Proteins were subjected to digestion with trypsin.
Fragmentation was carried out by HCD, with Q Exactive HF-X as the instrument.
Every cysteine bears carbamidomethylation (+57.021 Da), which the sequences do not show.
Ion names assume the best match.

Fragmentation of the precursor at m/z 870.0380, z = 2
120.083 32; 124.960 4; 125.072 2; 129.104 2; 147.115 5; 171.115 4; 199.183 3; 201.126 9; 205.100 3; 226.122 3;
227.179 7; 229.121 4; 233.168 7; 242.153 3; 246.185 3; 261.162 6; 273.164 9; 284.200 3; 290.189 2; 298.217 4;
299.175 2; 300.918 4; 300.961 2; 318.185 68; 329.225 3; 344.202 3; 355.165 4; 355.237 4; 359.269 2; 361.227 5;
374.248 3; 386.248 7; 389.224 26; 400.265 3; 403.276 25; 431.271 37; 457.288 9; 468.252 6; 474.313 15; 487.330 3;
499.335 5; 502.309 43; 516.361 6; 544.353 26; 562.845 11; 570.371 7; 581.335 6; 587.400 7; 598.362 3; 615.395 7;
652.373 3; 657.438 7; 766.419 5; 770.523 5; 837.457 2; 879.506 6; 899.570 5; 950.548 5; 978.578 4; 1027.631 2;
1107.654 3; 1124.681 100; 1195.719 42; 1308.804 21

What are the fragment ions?
1124.681 = y10 | 318.185 = b3 | 1195.719 = b11 | 431.271 = b4 | 120.083 = immonium F | 544.353 = b5 | 403.276 = a4 | 1308.804 = y12 | 562.845 = y10++ | 615.395 = b6 | 587.400 = a6 | 233.168 = int FI-CO | 227.179 = int IL | 657.438 = y6 | 468.252 = int PQEL | 581.335 = int PQELI | 516.361 = a5 | 261.162 = int FI | 770.523 = y7 | 899.570 = y8 | 147.115 = y1 | 298.217 = int ILA | 355.165 = int PQE | 171.115 = b2 | 246.185 = y2 | 226.122 = int PQ | 284.200 = int LIG | 205.100 = int GF | 374.248 = int FIL | 1107.654 = y10-NH3 | 242.153 = int QI | 487.330 = y4 | 199.183 = int IL-CO | 598.362 = y11++ | 359.269 = y3 | 299.175 = int IGQ | 1027.631 = y9 | 129.104 = y1-H2O | 290.189 = a3

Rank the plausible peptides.
IGFILAPQELIGQIVK
Confidence: high

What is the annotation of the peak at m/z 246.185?
The ion y2 accounts for m/z 246.185: the last 2 residues (VK), charge 1+.

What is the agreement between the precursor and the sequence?
Theory gives m/z 870.0269; the error is then +12.7 ppm.

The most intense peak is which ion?
It is y10 at m/z 1124.681: the last 10 residues (PQELIGQIVK), charge 1+.